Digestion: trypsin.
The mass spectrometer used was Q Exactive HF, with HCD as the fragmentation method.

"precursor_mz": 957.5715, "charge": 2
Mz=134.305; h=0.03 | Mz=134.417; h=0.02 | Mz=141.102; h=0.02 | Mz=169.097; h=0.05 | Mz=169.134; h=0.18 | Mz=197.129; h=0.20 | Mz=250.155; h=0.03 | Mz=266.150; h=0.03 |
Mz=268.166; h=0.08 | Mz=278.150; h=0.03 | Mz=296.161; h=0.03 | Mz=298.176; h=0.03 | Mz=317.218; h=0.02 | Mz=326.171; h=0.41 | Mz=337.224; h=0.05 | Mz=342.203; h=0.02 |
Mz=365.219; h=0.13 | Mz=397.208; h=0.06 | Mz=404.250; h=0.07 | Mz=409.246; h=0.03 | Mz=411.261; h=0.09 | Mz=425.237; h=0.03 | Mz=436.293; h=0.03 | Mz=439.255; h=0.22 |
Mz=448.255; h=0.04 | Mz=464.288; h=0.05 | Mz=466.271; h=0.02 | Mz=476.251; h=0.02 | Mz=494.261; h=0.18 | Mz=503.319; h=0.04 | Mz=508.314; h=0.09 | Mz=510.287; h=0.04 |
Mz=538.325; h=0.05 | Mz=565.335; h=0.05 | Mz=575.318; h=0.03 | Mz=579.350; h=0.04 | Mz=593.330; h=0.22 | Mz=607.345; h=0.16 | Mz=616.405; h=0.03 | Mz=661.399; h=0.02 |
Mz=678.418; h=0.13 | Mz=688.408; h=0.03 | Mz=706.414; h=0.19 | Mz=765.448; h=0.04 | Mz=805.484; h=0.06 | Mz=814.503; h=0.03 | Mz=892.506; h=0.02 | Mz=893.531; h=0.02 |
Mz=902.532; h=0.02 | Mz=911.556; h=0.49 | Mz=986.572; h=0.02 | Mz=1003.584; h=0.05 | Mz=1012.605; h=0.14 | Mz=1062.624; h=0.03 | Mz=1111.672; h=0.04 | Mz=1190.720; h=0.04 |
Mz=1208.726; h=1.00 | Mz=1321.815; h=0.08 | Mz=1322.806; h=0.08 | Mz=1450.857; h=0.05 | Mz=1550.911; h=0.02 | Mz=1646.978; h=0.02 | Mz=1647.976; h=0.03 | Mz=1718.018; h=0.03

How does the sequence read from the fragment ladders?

For precursor m/z 957.5715 and charge 2+: neutral mass 1913.128 Da.

We read the y series from the C-terminus, starting from water plus a proton (19.018):
y? 317.218: +298.200 = an unresolved gap
y? 404.250: +87.032 = S
y? 503.319: +99.069 = V
y? 616.405: +113.086 = L/I
y? 814.503: +198.098 = a gap, perhaps P + T
y? 911.556: +97.053 = P
y? 1012.605: +101.049 = T
y? 1111.672: +99.067 = V
y? 1208.726: +97.054 = P
y? 1321.815: +113.089 = L/I
y? 1450.857: +129.042 = E
y? 1646.978: +196.121 = a gap, perhaps P + V
y? 1718.018: +71.040 = A
From the final y ion to the full peptide (MH+): 196.12 = a gap, perhaps P + V

From a start of one proton (1.007), the b ions read from the N-terminal end:
b2 197.129: +196.122 = a gap, perhaps P + V
b3 268.166: +71.037 = A
b4 365.219: +97.053 = P
b5 464.288: +99.069 = V
b6 593.330: +129.042 = E
b7 706.414: +113.084 = L/I
b9 902.532: +196.118 = a gap, perhaps P + V
b10 1003.584: +101.052 = T

These singly charged ions give only part of the sequence: <196.122>APVELPVTP<198.098>LVS<298.200>. Leu and Ile weigh the same, so both are written L.

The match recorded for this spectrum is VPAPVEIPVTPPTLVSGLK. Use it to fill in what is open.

VP accounts for the 196.122 gap (calc. 196.121).
PT accounts for the 198.098 gap (calc. 198.100).
GLK accounts for the 298.200 gap (calc. 298.200).
The whole peptide comes to 1913.124 Da, against 1913.128 measured.

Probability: 99%
Annotated peaks: {"317.218": "y3+ +GLK", "404.250": "y4+ +S", "503.319": "y5+ +V", "616.405": "y6+ +L", "814.503": "y8+ +PT", "911.556": "y9+ +P", "1012.605": "y10+ +T", "1111.672": "y11+ +V", "1208.726": "y12+ +P", "1321.815": "y13+ +I", "1450.857": "y14+ +E", "1646.978": "y16+ +PV", "1718.018": "y17+ +A", "197.129": "b2+ +VP", "268.166": "b3+ +A", "365.219": "b4+ +P", "464.288": "b5+ +V", "593.330": "b6+ +E", "706.414": "b7+ +I", "902.532": "b9+ +PV", "1003.584": "b10+ +T", "1190.720": "y12-H2O+", "250.155": "b3-H2O+", "575.318": "b6-H2O+", "688.408": "b7-H2O+", "169.134": "a2+", "337.224": "a4+", "436.293": "a5+", "565.335": "a6+", "678.418": "a7+", "141.102": "internal-PA-CO", "169.097": "internal-PA", "266.150": "internal-PAP", "278.150": "internal-TPP-H2O", "296.161": "internal-TPP", "298.176": "internal-PVT", "326.171": "internal-PVE", "342.203": "internal-VEI", "397.208": "internal-APVE", "409.246": "internal-PPTL", "411.261": "internal-IPVT", "439.255": "internal-PVEI", "494.261": "internal-PAPVE", "508.314": "internal-PPTLV", "607.345": "internal-PAPVEI", "1322.806": "y13+ isotope", "1647.976": "y16+ isotope"}